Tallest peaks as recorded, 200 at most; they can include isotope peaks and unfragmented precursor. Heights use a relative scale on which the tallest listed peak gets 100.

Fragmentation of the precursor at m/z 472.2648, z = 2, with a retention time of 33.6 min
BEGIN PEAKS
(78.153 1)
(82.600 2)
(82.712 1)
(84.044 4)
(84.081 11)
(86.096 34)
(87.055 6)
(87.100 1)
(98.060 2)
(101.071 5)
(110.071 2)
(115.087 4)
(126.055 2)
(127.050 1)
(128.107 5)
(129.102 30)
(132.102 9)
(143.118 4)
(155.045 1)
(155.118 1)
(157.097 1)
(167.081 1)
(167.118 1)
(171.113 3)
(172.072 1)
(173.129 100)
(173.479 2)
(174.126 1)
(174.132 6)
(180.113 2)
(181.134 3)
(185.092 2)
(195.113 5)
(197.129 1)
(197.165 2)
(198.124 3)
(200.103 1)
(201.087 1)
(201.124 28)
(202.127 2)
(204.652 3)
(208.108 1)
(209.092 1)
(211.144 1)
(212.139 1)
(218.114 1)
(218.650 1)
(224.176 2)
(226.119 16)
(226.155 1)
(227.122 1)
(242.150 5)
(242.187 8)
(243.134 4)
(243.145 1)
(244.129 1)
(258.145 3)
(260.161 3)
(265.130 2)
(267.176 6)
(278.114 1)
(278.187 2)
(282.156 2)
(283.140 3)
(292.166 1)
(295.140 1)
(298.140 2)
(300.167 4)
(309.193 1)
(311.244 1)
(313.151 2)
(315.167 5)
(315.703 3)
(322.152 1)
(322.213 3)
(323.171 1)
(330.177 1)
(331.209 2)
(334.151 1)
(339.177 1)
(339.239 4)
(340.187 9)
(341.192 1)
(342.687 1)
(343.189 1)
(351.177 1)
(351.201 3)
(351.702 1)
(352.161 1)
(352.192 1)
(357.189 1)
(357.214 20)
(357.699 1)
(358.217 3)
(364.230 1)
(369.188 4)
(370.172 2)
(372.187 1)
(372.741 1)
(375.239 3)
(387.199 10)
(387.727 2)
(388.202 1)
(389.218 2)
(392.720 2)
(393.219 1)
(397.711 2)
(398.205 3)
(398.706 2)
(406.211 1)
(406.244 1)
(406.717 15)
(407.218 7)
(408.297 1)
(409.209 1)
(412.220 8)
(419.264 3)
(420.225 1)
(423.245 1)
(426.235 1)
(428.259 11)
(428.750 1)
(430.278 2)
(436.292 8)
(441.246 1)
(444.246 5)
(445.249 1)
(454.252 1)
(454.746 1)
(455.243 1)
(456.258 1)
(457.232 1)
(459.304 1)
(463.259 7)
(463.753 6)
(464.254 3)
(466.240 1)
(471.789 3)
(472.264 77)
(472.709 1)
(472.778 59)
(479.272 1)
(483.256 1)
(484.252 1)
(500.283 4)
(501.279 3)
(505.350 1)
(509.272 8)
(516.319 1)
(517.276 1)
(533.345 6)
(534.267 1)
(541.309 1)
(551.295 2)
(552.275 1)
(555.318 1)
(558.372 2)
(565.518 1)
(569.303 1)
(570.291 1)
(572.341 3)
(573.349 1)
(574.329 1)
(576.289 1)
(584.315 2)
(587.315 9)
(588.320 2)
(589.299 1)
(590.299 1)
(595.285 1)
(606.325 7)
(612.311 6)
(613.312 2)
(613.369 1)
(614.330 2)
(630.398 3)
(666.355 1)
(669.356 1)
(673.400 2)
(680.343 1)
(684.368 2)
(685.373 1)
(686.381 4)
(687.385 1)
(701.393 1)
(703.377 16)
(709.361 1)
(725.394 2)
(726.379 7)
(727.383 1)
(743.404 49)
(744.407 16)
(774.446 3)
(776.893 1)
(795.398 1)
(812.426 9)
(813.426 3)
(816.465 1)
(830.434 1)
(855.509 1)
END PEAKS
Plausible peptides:
* SLGNKSPQL (prob. 0.99)
Modified residues: none; Calculated mass: 942.5134 Da; Bond coverage: 8 of 8; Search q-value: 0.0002; Protein match: Serine/threonine-protein kinase WNK1 (WNK1, Q9H4A3); Neutral mass: 942.515 Da
Ion assignments: 173.13 is a2 | 472.26 is precursor^2+ | 743.40 is y7 | 86.10 is imm(L/I) | 201.12 is b2 | 357.21 is y3 | 226.12 is internal-PQ | 744.41 is y7 isotope | 406.72 is b8^2+ | 84.08 is imm(K-17) | 387.20 is internal-GNKS | 587.32 is b6 | 132.10 is y1 | 812.43 is b8 | 340.19 is y3-17 | 726.38 is y7-17 | 407.22 is b8^2+ isotope | 463.26 is precursor-18^2+ | 463.75 is precursor-17^2+ | 87.06 is imm(N) | 174.13 is a2 isotope | 101.07 is imm(Q) | 242.15 is y2-18 | 444.25 is y4 | 84.04 is imm(Q-17) | 300.17 is internal-GNK | 243.13 is y2-17 | 143.12 is internal-LG-28 | 500.28 is b5 | 686.38 is y6 | 813.43 is b8 isotope | 258.15 is b3 | 572.34 is y5 | 198.12 is internal-PQ-28 | 398.21 is b8-17^2+ | 464.25 is precursor-17^2+ isotope | 171.11 is internal-LG | 358.22 is y3 isotope | 260.16 is y2 | 725.39 is y7-18 | 684.37 is b7 | 202.13 is b2 isotope | 185.09 is internal-SP | 588.32 is b6 isotope | 398.71 is b8-17^2+ isotope | 397.71 is b8-18^2+ | 313.15 is internal-SPQ | 727.38 is y7-17 isotope | 157.10 is internal-SP-28 | 569.30 is b6-18 | 372.19 is b4 | 428.75 is y8^2+ | 483.26 is b5-17 | 388.20 is internal-GNKS isotope | 426.24 is y4-18 | 342.69 is b7^2+ | 295.14 is internal-SPQ-18 | 570.29 is b6-17 | 795.40 is b8-17 | 87.10 is imm(L/I) isotope | 167.08 is internal-SP-18 | 341.19 is y3-17 isotope | 445.25 is y4 isotope | 687.39 is y6 isotope | 685.37 is b7 isotope | 172.07 is internal-GN | 330.18 is internal-NKS | 227.12 is internal-PQ isotope | 243.15 is internal-NK | 669.36 is y6-17 | 343.19 is b7^2+ isotope | 666.36 is b7-18 | 555.32 is y5-17 | 441.25 is internal-KSPQ | 573.35 is y5 isotope
Probably mixed in: KLPPPPPQA [z=2] - 218.11 is y2 | 242.19 is b2 | 315.17 is y3 | 339.24 is b3 | 412.22 is y4 | 436.29 is b4 | 509.27 is y5 | 533.35 is b5 | 606.33 is y6 | 630.40 is b6 | 703.38 is y7 | 816.47 is y8 | 855.51 is b8

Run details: Organism of origin: Homo sapiens. The sample: run type: fraction series; strain: SK-N-MC expressing HLA-A*02:01; material: cells; health: Ewing sarcoma; treatment: interferon gamma; dose: 100 IU/mL; time: 24 h; extract: HLA class I peptides (bb7.2 immunoprecipitation); fraction: 3. Undigested sample; no protease applied. Fragmentation was carried out by HCD, with Orbitrap Fusion as the instrument.